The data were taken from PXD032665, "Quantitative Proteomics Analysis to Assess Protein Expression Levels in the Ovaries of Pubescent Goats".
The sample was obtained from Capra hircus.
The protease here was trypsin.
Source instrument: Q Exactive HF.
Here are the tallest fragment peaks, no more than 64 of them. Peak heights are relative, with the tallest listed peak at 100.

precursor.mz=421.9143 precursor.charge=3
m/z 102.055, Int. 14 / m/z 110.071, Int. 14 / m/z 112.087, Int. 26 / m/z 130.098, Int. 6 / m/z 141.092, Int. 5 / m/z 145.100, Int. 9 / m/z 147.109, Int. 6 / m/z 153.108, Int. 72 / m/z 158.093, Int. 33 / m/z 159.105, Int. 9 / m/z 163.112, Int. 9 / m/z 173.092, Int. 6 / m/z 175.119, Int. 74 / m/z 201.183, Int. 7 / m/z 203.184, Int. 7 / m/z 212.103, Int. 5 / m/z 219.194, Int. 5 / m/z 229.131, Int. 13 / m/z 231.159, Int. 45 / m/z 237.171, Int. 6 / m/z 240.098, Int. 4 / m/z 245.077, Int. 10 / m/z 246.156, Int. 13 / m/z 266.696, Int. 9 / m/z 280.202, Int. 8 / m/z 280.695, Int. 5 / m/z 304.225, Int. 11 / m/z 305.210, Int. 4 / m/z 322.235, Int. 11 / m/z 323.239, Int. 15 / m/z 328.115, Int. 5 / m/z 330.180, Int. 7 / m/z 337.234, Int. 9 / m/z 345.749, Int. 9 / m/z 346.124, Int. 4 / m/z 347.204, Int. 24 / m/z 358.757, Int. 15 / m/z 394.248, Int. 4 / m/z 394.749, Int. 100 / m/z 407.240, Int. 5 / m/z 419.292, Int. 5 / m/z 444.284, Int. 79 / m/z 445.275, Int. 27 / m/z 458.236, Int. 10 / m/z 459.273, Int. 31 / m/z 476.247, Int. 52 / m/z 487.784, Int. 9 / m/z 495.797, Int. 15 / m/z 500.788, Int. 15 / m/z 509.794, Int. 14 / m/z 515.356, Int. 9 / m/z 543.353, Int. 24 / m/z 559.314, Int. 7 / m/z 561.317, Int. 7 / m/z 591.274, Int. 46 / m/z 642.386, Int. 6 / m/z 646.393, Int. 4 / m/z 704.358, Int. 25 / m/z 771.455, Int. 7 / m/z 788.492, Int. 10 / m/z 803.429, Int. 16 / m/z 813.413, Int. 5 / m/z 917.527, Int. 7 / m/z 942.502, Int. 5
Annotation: 102.055 is immonium E; 112.087 is immonium R-17; 158.093 is y1-17; 173.092 is int TA; 175.119 is y1; 229.131 is y2-17; 231.159 is b1^2; 245.077 is int DE; 246.156 is y2; 280.695 is b2^2; 328.115 is int DET-18; 330.180 is y3-17; 337.234 is b3^2; 346.124 is int DET; 347.204 is y3; 394.749 is b4^2; 458.236 is y4-18; 459.273 is b5^2; 476.247 is y4; 500.788 is b6-18^2; 509.794 is b6^2; 543.353 is b2-17; 591.274 is y5; 704.358 is y6; 788.492 is b4; 803.429 is y7; 917.527 is b5
What it could be:
1. [iTRAQ8plex]-RVLDETAR	99%
Formula: C46[13C]7H94N17[15N]O17
Backbone bonds with an ion: 7 of 7
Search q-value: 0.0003
Observed mass: 1262.721 Da
Residues whose order the peaks leave open: none